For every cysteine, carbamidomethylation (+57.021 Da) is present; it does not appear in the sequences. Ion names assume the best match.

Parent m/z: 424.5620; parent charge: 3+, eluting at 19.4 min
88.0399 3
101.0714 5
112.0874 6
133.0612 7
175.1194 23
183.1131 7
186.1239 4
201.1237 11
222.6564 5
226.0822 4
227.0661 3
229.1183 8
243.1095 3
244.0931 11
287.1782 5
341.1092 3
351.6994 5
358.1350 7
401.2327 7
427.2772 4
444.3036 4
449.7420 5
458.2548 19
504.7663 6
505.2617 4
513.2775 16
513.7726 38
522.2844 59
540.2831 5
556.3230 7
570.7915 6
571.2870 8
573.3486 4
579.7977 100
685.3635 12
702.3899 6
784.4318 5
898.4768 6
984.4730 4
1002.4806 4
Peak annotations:
88.0399 → D immonium
101.0714 → Q immonium
112.0874 → R-NH3 immonium
175.1194 → y1
201.1237 → a2
222.6564 → y3(2+)
229.1183 → b2
243.1095 → int(QN)
244.0931 → int(DQ)
287.1782 → y4(2+)
351.6994 → y5(2+)
358.1350 → int(DQN)
401.2327 → y6(2+)
427.2772 → y3-NH3
444.3036 → y3
449.7420 → y7-NH3(2+)
458.2548 → y7(2+)
513.2775 → y8-H2O(2+)
513.7726 → y8-NH3(2+)
522.2844 → y8(2+)
540.2831 → b9-H2O(2+)
556.3230 → y4-NH3
570.7915 → y9-H2O(2+)
571.2870 → y9-NH3(2+)
573.3486 → y4
579.7977 → y9(2+)
685.3635 → y5-NH3
702.3899 → y5
784.4318 → y6-NH3
898.4768 → y7-NH3
Best candidate: IDQNVEELRR
Certainty: near certain
Next best: n/a
Calculated mass: 1270.6630 Da
Precursor mass error: +0.9 ppm
Order not fixed by the main ion series: L8-R9

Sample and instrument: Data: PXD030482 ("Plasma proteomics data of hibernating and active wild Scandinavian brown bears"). The biological material was derived from Ursus arctos arctos. Plasma proteomics of wild subadult Scandinavian brown bears sampled during hibernation (winter) and in the active state (summer). Paired winter and summer samples from the same bears allow identification of proteins linked to hibernation physiology. EDTA plasma denatured with deoxycholate, reduced, alkylated, 50K MWCO filtration, permeate trypsin digested, StageTip desalted; nanoLC (C18, 60 min gradient) Q Exactive HF, data-dependent top-20 HCD, positive mode. Sample details: material: blood plasma (EDTA); extract: 50K MWCO filter permeate. Protein digestion was performed with trypsin. Spectra from Q Exactive HF, fragmentation method HCD.